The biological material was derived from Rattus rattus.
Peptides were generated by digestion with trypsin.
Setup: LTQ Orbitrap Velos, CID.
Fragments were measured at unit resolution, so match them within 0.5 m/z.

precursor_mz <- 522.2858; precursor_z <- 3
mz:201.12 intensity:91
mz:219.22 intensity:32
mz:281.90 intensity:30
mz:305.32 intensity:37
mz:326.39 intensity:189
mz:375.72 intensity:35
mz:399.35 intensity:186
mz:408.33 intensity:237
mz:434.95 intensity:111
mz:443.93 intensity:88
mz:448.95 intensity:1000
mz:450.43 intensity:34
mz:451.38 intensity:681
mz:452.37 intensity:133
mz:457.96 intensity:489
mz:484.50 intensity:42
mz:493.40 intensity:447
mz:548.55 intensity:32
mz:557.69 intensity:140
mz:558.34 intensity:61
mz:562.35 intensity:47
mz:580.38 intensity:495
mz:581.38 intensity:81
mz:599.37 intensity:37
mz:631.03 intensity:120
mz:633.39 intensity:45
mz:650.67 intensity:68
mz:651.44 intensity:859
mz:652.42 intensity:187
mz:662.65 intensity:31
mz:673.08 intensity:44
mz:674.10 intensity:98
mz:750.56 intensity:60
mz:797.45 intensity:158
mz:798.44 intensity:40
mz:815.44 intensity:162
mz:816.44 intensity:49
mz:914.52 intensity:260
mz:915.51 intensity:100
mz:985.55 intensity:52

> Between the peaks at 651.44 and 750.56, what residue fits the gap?
That is a gap of 99.12, so it matches valine (V) (residue mass 99.07).

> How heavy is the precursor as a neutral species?
Evaluating 3 × (m/z − 1.00728) gives 1563.836 Da.

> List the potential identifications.
(itraq8)-FM(ox)DTVAEK(itraq8)
Assignment confidence: firm, 99%

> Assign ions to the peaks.
448.95 b5-H2O(2+)
651.44 y3
451.38 y1
580.38 y2
457.96 b5(2+)
493.40 b6(2+)
914.52 b5
408.33 b4(2+)
326.39 y3(2+)
652.42 y3 M+1
399.35 b4-H2O(2+)
815.44 b4
797.45 b4-H2O
557.69 y7(2+) or b7(2+)
915.51 b5 M+1
750.56 y4
985.55 b6
816.44 b4 M+1
562.35 y2-H2O
633.39 y3-H2O
798.44 b4-H2O M+1
599.37 b2
375.72 y4(2+)

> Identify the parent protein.
Clusterin (Clu, P05371, Rattus norvegicus), residues 428 to 435; the same sequence is also encoded elsewhere (other genes: 1).

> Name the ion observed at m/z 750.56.
The ion observed at m/z 750.56 is y4. It represents the last 4 residues (VAEK), charge 1+.

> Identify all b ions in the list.
b2, b4, b5 and b6.